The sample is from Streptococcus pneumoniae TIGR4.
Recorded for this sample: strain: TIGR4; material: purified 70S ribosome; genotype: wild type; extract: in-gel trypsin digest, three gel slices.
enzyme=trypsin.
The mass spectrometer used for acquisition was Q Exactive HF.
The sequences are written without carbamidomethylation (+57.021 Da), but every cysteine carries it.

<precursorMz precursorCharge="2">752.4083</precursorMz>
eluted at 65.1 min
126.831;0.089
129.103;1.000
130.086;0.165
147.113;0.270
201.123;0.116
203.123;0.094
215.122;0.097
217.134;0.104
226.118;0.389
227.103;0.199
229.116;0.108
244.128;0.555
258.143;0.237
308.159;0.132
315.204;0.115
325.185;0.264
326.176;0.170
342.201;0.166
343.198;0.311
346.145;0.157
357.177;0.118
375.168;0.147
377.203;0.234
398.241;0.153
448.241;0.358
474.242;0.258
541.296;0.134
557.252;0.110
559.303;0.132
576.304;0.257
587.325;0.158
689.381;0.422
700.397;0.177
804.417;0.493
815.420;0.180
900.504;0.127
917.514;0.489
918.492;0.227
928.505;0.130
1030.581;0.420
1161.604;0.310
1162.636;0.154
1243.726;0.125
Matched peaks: 147.11: y1, 377.20: y3, 448.24: y4, 576.30: y5, 689.38: y6, 804.42: y7, 1030.58: y9, 1161.60: y10, 244.13: b2, 343.20: b3, 474.24: b4, 587.33: b5, 700.40: b6, 815.42: b7, 928.51: b8, 129.10: y1-H2O, 130.09: y1-NH3, 258.14: y2-H2O, 226.12: b2-H2O, 227.10: b2-NH3, 325.19: b3-H2O, 326.18: b3-NH3, 315.20: a3, 201.12: LD-CO internal, 229.12: LD internal, 342.20: LLD internal, 346.15: DVM internal, 357.18: DLQ internal
Top candidate: KDVMLLDLQATEK
Probability: 0.99
Precursor error: +0.4 ppm | Explained intensity: 77% | Cleavages seen: 10 of 12 | Protein: PTS system, fructose specific IIABC components (SP_0877, A0A0H2UPH7) | Position in protein: 9-21 | Precursor neutral mass: 1502.802 Da | Residues the ladder does not order: K1-D2, T11-E12